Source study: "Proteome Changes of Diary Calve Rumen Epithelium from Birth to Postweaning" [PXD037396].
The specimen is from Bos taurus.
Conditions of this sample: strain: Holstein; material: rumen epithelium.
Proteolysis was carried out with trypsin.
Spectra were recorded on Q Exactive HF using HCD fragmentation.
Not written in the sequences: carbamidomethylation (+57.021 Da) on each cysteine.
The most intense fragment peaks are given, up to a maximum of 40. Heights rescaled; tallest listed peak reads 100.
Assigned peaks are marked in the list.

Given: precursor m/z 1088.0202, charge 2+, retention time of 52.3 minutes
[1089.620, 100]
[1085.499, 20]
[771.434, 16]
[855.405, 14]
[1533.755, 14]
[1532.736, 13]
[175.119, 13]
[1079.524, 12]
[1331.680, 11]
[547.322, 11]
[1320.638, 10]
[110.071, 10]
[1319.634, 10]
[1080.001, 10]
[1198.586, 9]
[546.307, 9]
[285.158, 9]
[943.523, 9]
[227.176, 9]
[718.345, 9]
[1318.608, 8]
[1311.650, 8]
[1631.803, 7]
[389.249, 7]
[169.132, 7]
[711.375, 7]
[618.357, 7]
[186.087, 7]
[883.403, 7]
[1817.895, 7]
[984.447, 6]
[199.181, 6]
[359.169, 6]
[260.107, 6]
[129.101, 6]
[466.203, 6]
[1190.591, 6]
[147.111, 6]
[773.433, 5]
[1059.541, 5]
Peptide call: no confident match
Precursor neutral mass: 2174.026 Da